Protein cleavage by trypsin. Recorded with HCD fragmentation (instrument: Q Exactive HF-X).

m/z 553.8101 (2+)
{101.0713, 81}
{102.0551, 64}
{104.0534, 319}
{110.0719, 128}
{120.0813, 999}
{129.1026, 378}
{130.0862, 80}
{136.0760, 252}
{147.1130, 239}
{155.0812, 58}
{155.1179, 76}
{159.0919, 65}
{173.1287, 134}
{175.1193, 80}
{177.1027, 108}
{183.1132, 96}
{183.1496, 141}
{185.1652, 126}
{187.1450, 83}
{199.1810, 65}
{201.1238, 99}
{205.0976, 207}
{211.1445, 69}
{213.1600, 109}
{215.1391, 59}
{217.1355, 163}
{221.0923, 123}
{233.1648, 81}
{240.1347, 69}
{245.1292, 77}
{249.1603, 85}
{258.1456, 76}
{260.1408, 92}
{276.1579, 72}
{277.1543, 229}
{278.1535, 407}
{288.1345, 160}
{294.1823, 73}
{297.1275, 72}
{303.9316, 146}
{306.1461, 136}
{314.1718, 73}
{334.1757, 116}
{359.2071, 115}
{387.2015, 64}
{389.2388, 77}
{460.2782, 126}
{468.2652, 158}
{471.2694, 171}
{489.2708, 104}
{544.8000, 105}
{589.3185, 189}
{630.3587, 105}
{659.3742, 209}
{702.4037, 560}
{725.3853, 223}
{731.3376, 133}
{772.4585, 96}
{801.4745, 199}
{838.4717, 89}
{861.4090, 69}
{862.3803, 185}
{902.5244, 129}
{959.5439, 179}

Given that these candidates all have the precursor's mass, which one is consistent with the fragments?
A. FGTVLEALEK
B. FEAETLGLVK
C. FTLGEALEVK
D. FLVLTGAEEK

A, which is FGTVLEALEK.

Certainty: 99%
Interpreted peaks: {"Imm-E": 102.0551, "Imm-F": 120.0813, "y1-H2O": 129.1026, "y1-NH3": 130.0862, "y1": 147.1130, "internal-TV-CO": 173.1287, "a2": 177.1027, "internal-TV-H2O": 183.1132, "internal-VL-CO": 185.1652, "internal-TV": 201.1238, "b2": 205.0976, "internal-VL": 213.1600, "y2-H2O": 258.1456, "y2": 276.1579, "a3": 278.1535, "b3-H2O": 288.1345, "b3": 306.1461, "internal-LEA": 314.1718, "b4-H2O": 387.2015, "y3": 389.2388, "y4": 460.2782, "y9-H2O++": 471.2694, "prec-H2O++": 544.8000, "y5": 589.3185, "y6": 702.4037, "y7": 801.4745, "y8": 902.5244, "y9": 959.5439}